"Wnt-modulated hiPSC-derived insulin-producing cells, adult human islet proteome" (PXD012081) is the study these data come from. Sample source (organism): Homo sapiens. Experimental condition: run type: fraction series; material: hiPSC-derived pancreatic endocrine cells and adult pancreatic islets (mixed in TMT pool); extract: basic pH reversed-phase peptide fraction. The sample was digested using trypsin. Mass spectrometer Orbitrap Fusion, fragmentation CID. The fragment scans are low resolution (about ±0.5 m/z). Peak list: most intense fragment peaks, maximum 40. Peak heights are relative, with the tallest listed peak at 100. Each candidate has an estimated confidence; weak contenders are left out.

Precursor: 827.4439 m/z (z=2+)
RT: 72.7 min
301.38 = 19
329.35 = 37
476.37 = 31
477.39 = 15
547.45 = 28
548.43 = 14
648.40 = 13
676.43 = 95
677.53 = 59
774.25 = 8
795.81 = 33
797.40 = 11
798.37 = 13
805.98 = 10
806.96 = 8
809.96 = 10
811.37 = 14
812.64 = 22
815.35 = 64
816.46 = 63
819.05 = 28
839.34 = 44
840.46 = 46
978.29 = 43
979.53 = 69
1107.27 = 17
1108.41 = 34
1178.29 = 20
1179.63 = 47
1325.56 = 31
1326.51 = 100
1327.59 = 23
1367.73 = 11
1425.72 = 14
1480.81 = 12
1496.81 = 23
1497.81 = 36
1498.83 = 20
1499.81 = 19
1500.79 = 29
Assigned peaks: 676.43 is b4, 815.35 is y8, 839.34 is b5, 978.29 is y9, 329.35 is b1, 476.37 is b2, 1325.56 is y12, 547.45 is b3, 1178.29 is y11, 301.38 is a1, 1107.27 is y10, 548.43 is b3+i, 811.37 is a5, 798.37 is y8-NH3, 648.40 is a4, 797.40 is y8-H2O
Sequence: [TMT6plex]-VFAEYPGSSAQLR, 90%
PTMs: a TMT 6/10/11-plex tag on the N-terminus
Calculated monoisotopic mass: 1652.8725 Da
Bonds covered: 5 of 12
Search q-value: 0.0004
From protein: HEAT repeat-containing protein 1 (HEATR1, Q9H583)
Protein positions: 202-214
Protein's organism: Homo sapiens
Measured neutral mass: 1652.873 Da